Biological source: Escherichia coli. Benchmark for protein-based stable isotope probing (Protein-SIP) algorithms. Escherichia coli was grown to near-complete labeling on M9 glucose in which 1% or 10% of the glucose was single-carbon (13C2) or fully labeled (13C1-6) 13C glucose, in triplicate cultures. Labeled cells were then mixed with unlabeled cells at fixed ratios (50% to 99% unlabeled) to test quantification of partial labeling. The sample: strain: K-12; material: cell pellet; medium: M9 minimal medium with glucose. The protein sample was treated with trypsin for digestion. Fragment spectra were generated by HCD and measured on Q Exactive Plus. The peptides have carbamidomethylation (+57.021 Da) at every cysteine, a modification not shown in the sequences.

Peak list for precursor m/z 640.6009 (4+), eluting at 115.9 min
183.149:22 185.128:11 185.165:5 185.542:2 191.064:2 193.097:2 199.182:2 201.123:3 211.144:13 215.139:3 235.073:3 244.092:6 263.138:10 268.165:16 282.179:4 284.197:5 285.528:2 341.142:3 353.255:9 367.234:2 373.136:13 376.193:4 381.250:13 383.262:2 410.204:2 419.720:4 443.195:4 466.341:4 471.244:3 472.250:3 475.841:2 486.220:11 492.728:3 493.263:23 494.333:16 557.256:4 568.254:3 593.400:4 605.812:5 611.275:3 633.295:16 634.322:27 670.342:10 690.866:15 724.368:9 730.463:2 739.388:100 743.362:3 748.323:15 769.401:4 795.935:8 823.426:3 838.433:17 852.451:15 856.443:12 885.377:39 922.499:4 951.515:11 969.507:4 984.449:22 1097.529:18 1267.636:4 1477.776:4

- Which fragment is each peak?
  m/z 376.19: y3 +SNR
m/z 633.30: y5 +QE
m/z 748.32: y6 +D
m/z 885.38: y7 +H
m/z 443.20: y7^2
m/z 984.45: y8 +V
m/z 492.73: y8^2
m/z 1097.53: y9 +L
m/z 605.81: y10^2 +L
m/z 1267.64: y11 +G
m/z 634.32: y11^2
m/z 690.87: y12^2 +L
m/z 1477.78: y13 +P
m/z 739.39: y13^2
m/z 493.26: y13^3
m/z 795.94: y14^2 +L
m/z 185.13: b2 +AI
m/z 557.26: b5 +NEE
m/z 670.34: b6 +I
m/z 769.40: b7 +V
m/z 856.44: b8 +S
m/z 410.20: b4-H2O
m/z 838.43: b8-H2O
m/z 951.52: b9-H2O
m/z 183.15: internal LP-CO
m/z 201.12: internal SL
m/z 211.14: internal LP
m/z 244.09: internal NE
m/z 268.17: internal PLG
m/z 284.20: internal LGL
m/z 373.14: internal NEE
m/z 381.25: internal LPLG
m/z 471.24: internal EEIV
m/z 486.22: internal INEE
m/z 494.33: internal PLGLL
m/z 593.40: internal PLGLLV

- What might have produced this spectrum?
  1) AINEEIVSLLPLGLLVHDQESNR, probability 99%

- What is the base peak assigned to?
  m/z 739.388: y13^2, the last 13 residues (PLGLLVHDQESNR), charge 2+.

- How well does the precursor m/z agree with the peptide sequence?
  Against the calculated m/z of 640.5999, the error is +1.6 ppm.

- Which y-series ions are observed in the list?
  y3, y5, y6, y7, y8, y9, y10, y11, y12, y13 and y14.